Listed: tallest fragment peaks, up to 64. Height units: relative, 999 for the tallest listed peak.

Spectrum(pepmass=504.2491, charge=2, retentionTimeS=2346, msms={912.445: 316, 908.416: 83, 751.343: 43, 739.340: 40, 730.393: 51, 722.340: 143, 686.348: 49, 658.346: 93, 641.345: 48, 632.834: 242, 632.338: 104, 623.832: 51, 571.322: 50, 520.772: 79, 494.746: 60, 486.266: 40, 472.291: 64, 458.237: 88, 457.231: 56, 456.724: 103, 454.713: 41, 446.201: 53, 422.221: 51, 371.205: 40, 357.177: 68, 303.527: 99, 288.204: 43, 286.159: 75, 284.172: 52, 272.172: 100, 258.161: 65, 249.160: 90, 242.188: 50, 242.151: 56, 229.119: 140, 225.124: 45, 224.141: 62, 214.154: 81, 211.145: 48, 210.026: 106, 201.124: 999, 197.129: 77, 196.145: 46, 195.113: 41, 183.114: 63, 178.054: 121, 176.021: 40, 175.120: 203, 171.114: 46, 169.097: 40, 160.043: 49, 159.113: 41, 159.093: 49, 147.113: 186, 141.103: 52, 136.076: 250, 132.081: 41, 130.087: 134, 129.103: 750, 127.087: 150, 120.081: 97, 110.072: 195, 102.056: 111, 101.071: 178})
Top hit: VWEM[Oxidation]DLAK
Probability correct: 0.90
Not ruled out: nothing close
Bond coverage: 3 of 7; Stretches of unproven order: E3-A7
Fragment annotation: 201.124 [y_2-NH3] | 129.103 [y_1-H2O] | 147.113 [y_1] | 722.340 [y_6] | 130.087 [y_1-NH3] | 102.056 [immonium E] | 658.346 [y_6-CH4SO] | 908.416 [y_7] | 286.159 [b_2] | 258.161 [a_2] | 446.201 [y_7-NH3^2] | 159.093 [immonium W] | 454.713 [y_7^2]

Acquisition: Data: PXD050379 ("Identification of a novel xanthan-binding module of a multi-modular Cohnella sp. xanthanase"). Taxon: Cohnella sp. Culture supernatants in LDS buffer, short NuPAGE run, in-gel trypsin digestion; nanoLC C18 110 min gradient on Q Exactive HF-X, positive DDA HCD; MaxQuant LFQ. Recorded for this sample: strain: 56 VKM B-36720; genome: JAZDQE000000000; material: culture supernatant (secretome); extract: in-gel tryptic digest. The proteins had been digested by trypsin. Fragmented using HCD.